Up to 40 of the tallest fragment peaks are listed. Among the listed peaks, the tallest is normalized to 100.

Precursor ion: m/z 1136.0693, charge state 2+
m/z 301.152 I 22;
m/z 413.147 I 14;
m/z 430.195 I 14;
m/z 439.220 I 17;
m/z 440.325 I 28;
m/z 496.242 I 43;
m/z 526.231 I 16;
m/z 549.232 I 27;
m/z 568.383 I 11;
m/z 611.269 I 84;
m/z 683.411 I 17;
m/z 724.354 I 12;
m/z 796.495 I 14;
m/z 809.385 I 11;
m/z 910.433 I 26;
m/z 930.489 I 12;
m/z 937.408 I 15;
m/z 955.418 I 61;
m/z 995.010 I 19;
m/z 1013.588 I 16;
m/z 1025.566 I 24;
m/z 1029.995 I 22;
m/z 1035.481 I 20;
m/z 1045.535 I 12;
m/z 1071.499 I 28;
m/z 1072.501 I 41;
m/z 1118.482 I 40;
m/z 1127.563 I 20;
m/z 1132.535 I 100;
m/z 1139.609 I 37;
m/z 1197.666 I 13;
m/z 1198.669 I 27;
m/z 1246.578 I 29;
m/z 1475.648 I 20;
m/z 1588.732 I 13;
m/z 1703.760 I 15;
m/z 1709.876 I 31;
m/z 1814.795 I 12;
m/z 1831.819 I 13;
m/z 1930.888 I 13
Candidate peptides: {"IVKVQDINDNPPEFLHETY": "confident, 99%"}
Mods: none; Calculated monoisotopic mass: 2270.1219 Da; Backbone bonds with an ion: 14 of 18; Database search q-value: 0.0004; Observed mass: 2270.124 Da; Stretches of unproven order: I1-V2, N8-D9, P12-E13, F14-L15
Interpreted peaks: y9+ = 1132.535 | b10+ = 1139.609 | y10+ = 1246.578 | b4+ = 440.325 | y4+ = 549.232 | b9+ = 1025.566 | y17++ = 1029.995 | prec-NH3++ = 1127.563 | y12+ = 1475.648 | y8+ = 1035.481 | b17++ = 995.010 | b6+ = 683.411 | y14+ = 1703.760 | b7+ = 796.495 | y13+ = 1588.732 | y15+ = 1831.819 | y16+ = 1930.888 | b18++ = 1045.535 | y15-NH3+ = 1814.795 | b16++ = 930.489 | y6+ = 809.385 | b5+ = 568.383

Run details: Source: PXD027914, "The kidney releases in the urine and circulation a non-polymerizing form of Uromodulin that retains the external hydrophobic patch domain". The biological source of the sample is Homo sapiens. The sample: method: Orbitrap Fusion Lumos, chymotrypsin digest, EThcD. Protein digestion was performed with chymotrypsin. Frag. method: HCD.